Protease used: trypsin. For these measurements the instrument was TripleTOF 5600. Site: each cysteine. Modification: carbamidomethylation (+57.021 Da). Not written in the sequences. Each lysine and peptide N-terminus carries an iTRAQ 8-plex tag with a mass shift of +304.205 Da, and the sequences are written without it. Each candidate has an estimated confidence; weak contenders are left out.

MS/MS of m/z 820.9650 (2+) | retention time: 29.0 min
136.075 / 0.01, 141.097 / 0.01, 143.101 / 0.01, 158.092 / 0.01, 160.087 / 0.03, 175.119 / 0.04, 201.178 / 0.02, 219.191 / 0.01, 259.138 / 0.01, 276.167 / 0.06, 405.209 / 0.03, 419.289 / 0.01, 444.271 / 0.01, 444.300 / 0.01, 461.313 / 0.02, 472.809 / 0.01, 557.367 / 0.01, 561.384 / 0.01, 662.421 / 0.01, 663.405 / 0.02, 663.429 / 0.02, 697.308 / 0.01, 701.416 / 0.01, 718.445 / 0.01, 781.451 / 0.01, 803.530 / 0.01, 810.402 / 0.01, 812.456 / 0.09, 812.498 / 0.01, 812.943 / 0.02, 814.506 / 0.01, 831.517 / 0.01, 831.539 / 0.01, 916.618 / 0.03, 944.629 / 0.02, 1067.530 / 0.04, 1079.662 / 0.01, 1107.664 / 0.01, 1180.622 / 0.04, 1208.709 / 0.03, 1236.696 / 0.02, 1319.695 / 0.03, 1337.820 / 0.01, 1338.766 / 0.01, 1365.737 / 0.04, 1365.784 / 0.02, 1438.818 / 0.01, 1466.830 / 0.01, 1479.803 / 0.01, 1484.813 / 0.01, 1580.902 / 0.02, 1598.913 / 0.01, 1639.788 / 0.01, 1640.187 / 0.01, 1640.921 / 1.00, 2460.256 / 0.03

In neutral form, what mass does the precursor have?
1639.915 Da, i.e. (m/z − 1.00728) × 2.

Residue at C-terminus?
R (arginine).

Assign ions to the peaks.
y1 +R at 175.119 | y2 +T at 276.167 | y3 +E at 405.209 | y5 +YE at 697.308 | y6 +I at 810.402 | y9 +SGL at 1067.530 | y10 +I at 1180.622 | b1 +R at 461.313 | b4 +ISG at 718.445 | b5 +L at 831.539 | b6 +I at 944.629 | b6++ at 472.809 | b7 +Y at 1107.664 | b9 +EE at 1365.784 | b10 +T at 1466.830 | y1-NH3 at 158.092 | y2-NH3 at 259.138 | b2-NH3 at 557.367 | b4-NH3 at 701.416 | b5-NH3 at 814.506 | a6 at 916.618 | a10 at 1438.818 | prec-NH3++ at 812.456 | prec at 1640.921 | imm Y at 136.075

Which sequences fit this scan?
RISGLIYEETR, firm, 99%